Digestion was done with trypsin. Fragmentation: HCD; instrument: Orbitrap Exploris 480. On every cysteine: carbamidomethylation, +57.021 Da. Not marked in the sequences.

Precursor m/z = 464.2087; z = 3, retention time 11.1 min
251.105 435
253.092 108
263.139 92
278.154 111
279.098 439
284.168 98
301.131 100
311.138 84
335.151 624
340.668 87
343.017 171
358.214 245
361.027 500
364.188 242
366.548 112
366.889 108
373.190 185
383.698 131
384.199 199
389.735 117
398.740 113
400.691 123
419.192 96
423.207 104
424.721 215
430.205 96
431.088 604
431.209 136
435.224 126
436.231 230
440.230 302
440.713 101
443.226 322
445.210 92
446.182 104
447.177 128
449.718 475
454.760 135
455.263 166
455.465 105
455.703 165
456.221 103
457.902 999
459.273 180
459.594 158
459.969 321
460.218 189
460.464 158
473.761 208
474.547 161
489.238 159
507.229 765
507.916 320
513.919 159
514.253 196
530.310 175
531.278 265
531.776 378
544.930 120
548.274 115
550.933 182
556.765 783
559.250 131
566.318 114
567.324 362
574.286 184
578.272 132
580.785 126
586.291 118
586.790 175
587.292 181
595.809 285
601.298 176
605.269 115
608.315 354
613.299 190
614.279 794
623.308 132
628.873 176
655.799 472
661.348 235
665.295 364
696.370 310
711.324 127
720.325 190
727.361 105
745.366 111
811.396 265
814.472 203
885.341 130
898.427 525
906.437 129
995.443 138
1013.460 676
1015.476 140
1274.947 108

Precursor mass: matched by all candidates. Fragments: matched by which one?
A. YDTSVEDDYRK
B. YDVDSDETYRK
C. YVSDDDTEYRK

The answer is B.

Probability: 0.99
Peak identities: 251.105 = a2, 279.098 = b2, 284.168 = y4++, 440.713 = y7-H2O++, 449.718 = y7++, 507.229 = y8++, 556.765 = y9++, 567.324 = y4, 605.269 = y10-H2O++, 614.279 = y10++, 696.370 = y5, 811.396 = y6, 898.427 = y7, 995.443 = y8-H2O, 1013.460 = y8